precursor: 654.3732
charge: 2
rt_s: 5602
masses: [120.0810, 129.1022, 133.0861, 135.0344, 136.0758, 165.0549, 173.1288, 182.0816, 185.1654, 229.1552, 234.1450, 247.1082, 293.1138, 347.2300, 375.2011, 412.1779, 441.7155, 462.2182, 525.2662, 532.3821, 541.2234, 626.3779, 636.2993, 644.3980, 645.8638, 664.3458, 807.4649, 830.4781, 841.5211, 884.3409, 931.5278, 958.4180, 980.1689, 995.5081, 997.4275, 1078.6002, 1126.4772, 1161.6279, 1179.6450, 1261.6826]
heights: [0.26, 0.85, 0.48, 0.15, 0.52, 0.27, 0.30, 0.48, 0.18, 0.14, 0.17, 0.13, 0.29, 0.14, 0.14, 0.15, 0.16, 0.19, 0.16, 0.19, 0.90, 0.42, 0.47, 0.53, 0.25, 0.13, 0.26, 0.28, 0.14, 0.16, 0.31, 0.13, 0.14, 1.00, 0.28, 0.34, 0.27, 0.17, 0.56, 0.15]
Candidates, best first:
1. KTFTWPSILSK	0.99
Matched intensity: 33%
Backbone bonds with an ion: 8 of 10
Protein's organism: Homo sapiens
Neutral mass: 1306.732 Da
Fragment ions: y_2 (234.15); y_3 (347.23); y_6 (644.40); y_7 (830.48); y_8 (931.53); y_9 (1078.60); y_10 (1179.65); b_5 (664.35); b_10 (1161.63); y_1-H2O (129.10); prec-NH3 2+ (645.86); F immonium (120.08)

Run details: Biological source: Homo sapiens. Conditions of this sample: material: primary tumor tissue (colon); clinical group: colorectal adenocarcinoma; extract: HLA class I peptides (W6/32 immunoprecipitation). Digestion: none; peptides measured without protease treatment. The measurements were made on Orbitrap Ascend.